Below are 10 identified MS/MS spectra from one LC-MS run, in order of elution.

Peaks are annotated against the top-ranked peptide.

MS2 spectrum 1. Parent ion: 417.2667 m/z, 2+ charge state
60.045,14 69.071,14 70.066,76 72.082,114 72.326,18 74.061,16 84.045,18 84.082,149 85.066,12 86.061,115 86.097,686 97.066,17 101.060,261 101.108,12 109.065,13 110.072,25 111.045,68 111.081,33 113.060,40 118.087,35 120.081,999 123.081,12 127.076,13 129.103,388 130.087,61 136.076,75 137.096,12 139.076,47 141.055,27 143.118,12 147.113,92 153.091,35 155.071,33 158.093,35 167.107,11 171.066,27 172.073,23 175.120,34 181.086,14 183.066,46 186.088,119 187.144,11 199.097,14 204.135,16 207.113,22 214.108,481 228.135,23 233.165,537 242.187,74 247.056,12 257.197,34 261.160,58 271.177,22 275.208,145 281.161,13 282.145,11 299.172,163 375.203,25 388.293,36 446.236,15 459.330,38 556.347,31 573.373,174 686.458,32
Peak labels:
84.082: immonium K-NH3
86.097: immonium L/I
101.108: immonium K
120.081: immonium F
129.103: y1-H2O
130.087: y1-NH3
147.113: y1
158.093: int(NA-CO)
186.088: int(NA)
228.135: int(IN)
233.165: a2
242.187: int(LK)
257.197: y2-H2O
261.160: b2
275.208: y2
299.172: int(INA)
375.203: b3
388.293: y3
446.236: b4
459.330: y4
556.347: y5-NH3
573.373: y5
686.458: y6
Proposed sequence: FINALKK (very strong)

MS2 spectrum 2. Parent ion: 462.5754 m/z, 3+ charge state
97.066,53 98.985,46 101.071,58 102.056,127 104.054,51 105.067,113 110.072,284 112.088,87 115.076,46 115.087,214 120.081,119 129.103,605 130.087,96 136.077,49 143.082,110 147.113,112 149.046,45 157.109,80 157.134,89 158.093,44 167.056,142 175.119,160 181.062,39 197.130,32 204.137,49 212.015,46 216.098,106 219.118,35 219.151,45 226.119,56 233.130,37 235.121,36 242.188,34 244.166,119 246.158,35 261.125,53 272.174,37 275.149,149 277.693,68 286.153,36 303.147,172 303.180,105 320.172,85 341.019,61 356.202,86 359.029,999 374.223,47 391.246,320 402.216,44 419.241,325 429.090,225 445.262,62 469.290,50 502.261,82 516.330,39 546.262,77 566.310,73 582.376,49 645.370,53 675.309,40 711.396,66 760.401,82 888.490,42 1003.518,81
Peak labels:
101.071: immonium Q
102.056: immonium E
112.088: immonium R-NH3
157.109: y1-H2O
158.093: y1-NH3
175.119: y1
286.153: y2-NH3
303.180: y2
356.202: b3
469.290: b4
546.262: y4
582.376: b5
675.309: y5
Proposed sequence: AQRLLEENEQR (strong)

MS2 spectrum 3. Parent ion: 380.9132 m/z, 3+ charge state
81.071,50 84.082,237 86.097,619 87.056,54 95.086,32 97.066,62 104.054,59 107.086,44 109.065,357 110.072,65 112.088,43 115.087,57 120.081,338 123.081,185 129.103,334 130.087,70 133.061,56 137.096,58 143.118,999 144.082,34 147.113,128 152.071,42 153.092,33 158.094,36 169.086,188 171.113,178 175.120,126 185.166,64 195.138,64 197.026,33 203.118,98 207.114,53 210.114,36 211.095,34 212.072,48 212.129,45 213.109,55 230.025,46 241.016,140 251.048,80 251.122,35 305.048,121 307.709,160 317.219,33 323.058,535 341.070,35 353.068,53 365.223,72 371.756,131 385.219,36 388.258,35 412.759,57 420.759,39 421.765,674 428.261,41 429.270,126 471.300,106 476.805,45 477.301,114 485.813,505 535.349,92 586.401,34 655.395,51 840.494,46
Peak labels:
84.082: immonium K-NH3
86.097: immonium L/I
112.088: immonium R-NH3
129.103: y1-H2O
130.087: y1-NH3
143.118: a2
147.113: y1
171.113: b2
371.756: y6 2+
385.219: int(IDR)
420.759: y7-NH3 2+
429.270: y7 2+
476.805: y8-H2O 2+
477.301: y8-NH3 2+
485.813: y8 2+
535.349: y9 2+
586.401: y5
Proposed sequence: AVIDRLGIRK (very strong)

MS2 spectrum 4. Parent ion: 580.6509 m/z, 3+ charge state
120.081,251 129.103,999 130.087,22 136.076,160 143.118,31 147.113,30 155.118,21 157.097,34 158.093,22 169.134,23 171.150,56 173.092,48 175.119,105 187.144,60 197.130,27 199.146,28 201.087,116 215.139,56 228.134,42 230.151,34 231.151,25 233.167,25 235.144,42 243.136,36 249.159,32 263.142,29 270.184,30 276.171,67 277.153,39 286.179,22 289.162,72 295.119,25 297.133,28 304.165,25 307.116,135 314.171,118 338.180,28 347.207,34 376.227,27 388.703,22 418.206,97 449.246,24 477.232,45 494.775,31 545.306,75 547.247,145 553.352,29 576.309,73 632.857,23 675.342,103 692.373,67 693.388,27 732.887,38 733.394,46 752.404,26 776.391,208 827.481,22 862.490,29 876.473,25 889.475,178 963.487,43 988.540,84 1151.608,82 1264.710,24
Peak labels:
120.081: immonium F
136.076: immonium Y
158.093: y1-NH3
173.092: int(AE-CO)
175.119: y1
187.144: int(LT-CO)
197.130: int(LT-H2O)
201.087: int(AE)
215.139: int(LT)
230.151: int(TK)
235.144: int(YV-CO)
243.136: int(EI)
249.159: int(IY-CO)
263.142: int(YV)
276.171: b2
277.153: int(IY)
289.162: y3
314.171: int(AEI)
338.180: y6 2+
347.207: b3
388.703: y7 2+
418.206: y4
477.232: int(AEIY)
494.775: y9 2+
547.247: y5
576.309: y10 2+
632.857: y11 2+
675.342: y6
732.887: y13 2+
733.394: y13 2+ isotope
752.404: b6
776.391: y7
889.475: y8
988.540: y9
1151.608: y10
Proposed sequence: FKAEIYVLTKEEGGR (very strong)

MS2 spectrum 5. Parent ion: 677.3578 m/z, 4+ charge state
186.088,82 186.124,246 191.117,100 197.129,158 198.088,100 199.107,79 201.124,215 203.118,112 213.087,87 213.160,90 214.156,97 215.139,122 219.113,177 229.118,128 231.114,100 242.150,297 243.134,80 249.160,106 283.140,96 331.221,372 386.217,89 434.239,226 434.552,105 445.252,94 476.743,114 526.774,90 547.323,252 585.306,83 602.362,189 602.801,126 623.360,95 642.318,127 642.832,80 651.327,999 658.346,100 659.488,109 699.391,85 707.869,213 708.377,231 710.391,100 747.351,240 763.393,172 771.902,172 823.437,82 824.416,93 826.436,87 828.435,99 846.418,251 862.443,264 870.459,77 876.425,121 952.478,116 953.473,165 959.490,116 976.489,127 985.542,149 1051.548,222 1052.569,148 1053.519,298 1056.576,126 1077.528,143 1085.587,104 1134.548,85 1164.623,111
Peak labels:
331.221: y2
434.552: y12 3+
476.743: b8 2+
602.801: y11 2+
642.318: y12-H2O 2+
651.327: y12 2+
707.869: y13 2+
708.377: y13 2+ isotope
763.393: y14-NH3 2+
771.902: y14 2+
823.437: b7
828.435: y15 2+
952.478: b8
1051.548: b9
1164.623: b10
Proposed sequence: VKDHTEIEVLQLPTESGLSPSDRR (strong)

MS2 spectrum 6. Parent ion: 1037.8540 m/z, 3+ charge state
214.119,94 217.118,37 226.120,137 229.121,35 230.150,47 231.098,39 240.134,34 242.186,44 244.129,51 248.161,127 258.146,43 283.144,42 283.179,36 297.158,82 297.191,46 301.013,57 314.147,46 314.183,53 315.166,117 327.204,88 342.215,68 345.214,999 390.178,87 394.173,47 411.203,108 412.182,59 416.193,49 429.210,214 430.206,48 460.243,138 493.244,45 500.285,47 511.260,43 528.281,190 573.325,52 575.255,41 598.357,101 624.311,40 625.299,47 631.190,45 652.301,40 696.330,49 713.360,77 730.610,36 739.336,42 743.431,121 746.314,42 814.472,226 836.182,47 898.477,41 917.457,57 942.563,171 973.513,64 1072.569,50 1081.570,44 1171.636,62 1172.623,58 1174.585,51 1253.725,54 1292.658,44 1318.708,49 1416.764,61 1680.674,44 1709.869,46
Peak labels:
214.119: int(NV)
229.121: int(ID)
230.150: y2-H2O
231.098: int(TE)
242.186: int(IK)
244.129: int(DK)
248.161: y2
297.158: b3-H2O
315.166: b3
327.204: y3-H2O
342.215: int(KNV)
345.214: y3
390.178: int(NAGF)
411.203: b4-H2O
412.182: b4-NH3
429.210: b4
460.243: y4
500.285: a5
511.260: b5-NH3
528.281: b5
573.325: y5
624.311: b6-H2O
625.299: b6-NH3
696.330: b7-NH3
713.360: b7
743.431: y7
814.472: y8
917.457: b9
942.563: y9
1416.764: y13
Proposed sequence: ADKNVNAGFNAATEEYVDM[Oxidation]IKAGIIDPTK (strong)

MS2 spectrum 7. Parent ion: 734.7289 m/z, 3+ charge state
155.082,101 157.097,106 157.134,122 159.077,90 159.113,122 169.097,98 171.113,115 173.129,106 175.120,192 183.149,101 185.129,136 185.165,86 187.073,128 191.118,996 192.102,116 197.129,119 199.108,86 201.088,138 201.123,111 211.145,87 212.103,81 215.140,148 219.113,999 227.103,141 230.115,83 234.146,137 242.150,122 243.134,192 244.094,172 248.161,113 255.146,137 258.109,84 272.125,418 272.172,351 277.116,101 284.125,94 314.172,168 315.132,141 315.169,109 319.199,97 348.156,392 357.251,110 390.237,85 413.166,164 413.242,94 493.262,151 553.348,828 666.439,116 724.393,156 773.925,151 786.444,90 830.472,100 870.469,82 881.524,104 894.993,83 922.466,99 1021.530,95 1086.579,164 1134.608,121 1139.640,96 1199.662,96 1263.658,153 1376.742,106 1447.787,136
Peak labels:
157.097: b2
234.146: y2
272.125: b3
493.262: y5
724.393: y14 2+
773.925: y15 2+
830.472: y16 2+
894.993: y17 2+
922.466: y9
1021.530: y10
1134.608: y11
1263.658: y12
1376.742: y13
1447.787: y14
Proposed sequence: VGDAAELVAIELVSRADASTSK (very strong)

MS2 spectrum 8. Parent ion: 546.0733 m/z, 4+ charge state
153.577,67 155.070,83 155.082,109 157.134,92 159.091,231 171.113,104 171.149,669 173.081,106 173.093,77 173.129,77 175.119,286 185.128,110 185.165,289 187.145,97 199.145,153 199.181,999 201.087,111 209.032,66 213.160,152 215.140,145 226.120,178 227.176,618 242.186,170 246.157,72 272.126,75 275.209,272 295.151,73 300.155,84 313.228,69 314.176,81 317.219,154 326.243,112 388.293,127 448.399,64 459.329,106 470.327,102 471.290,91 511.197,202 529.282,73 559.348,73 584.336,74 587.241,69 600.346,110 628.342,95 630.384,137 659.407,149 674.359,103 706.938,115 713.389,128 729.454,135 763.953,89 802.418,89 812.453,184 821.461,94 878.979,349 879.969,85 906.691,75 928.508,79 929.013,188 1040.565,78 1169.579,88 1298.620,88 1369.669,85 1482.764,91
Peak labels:
199.181: a2
227.176: b2
272.126: int(AEA)
275.209: y2
326.243: b3
388.293: y3
459.329: y4
471.290: y13 3+
659.407: y6
763.953: y14 2+
812.453: y15-H2O 2+
821.461: y15 2+
878.979: y16 2+
928.508: y17 2+
Proposed sequence: ILVVDDDAVARELLAEALKK (strong)

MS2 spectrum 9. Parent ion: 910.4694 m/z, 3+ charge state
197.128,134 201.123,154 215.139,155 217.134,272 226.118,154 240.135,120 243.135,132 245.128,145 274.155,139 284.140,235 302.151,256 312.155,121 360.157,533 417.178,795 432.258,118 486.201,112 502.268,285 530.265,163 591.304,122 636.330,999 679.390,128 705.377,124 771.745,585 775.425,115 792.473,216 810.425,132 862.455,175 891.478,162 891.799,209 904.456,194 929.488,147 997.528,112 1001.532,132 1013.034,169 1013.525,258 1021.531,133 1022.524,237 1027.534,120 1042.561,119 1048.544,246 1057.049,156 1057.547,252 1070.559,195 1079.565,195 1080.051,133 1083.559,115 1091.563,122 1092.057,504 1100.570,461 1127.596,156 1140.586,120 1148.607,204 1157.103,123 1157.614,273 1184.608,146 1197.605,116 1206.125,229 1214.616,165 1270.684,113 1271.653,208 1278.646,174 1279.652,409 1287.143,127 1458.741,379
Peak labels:
201.123: int(LS)
217.134: int(PF-CO)
245.128: int(PF)
274.155: a3
284.140: b3-H2O
302.151: b3
360.157: int(PFD)
417.178: b4
502.268: a5
530.265: b5
591.304: y4-NH3
636.330: y11 2+
775.425: y6-NH3
862.455: y7-NH3
904.456: p-H2O 3+
1001.532: b10
1013.034: y17-NH3 2+
1021.531: y17 2+
1048.544: y18-NH3 2+
1057.049: y18 2+
1057.547: y18 2+ isotope
1091.563: y19-H2O 2+
1092.057: y19-NH3 2+
1100.570: y19 2+
1148.607: y20-NH3 2+
1157.103: y20 2+
1157.614: b11
1206.125: y21-NH3 2+
1214.616: y21 2+
1271.653: y11
1279.652: y22-NH3 2+
1458.741: b13
Proposed sequence: GPFDLSASLLRWDASSFSAINYRR (strong)

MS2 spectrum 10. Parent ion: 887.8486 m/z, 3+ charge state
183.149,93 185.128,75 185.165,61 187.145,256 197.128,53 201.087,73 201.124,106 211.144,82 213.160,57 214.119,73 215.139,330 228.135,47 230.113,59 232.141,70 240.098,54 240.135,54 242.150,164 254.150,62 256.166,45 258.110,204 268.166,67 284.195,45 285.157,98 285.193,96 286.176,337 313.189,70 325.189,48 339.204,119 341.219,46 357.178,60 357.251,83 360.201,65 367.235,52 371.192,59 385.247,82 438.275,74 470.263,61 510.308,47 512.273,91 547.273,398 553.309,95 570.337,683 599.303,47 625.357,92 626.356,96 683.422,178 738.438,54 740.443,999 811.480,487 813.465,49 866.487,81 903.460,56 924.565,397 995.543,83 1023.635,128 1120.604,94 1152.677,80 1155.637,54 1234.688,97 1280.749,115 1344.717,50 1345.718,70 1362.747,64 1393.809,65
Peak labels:
183.149: int(PL-CO)
185.128: int(LA)
185.165: int(VI-CO)
187.145: a2
197.128: b2-H2O
201.087: int(AE)
211.144: int(PL)
213.160: int(VI)
215.139: b2
230.113: int(QE-CO)
232.141: y2
240.098: int(QE-H2O)
242.150: int(IQ)
258.110: int(QE)
268.166: b3-H2O
284.195: int(LAV)
286.176: b3
339.204: int(PIQ)
341.219: int(VIAG)
357.178: int(QEV)
357.251: a4
360.201: y3
367.235: b4-H2O
371.192: int(IQE)
385.247: b4
438.275: b5-H2O
470.263: int(IQEV)
512.273: int(PLTAE)
553.309: y5-NH3
570.337: y5
625.357: int(PLTAEL)
626.356: b7-H2O
683.422: y6
740.443: y7
811.480: y8
924.565: y9
1023.635: y10
1152.677: y11
1155.637: b12
1393.809: y13
Proposed sequence: TLAVATSPLTAELIQEVIAGLPIQGR (very strong)

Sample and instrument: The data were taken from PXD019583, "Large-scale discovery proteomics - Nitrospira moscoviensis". The biological material was derived from Nitrospira moscoviensis. Sample details: strain: M-1; genome: NZ_CP011801.1; material: cells; medium: NOB mineral salts medium with nitrite; setting: membrane bioreactor, steady state; extract: membrane protein fraction (DDM solubilised). Proteins were cut into peptides with trypsin. These spectra were measured on Q Exactive.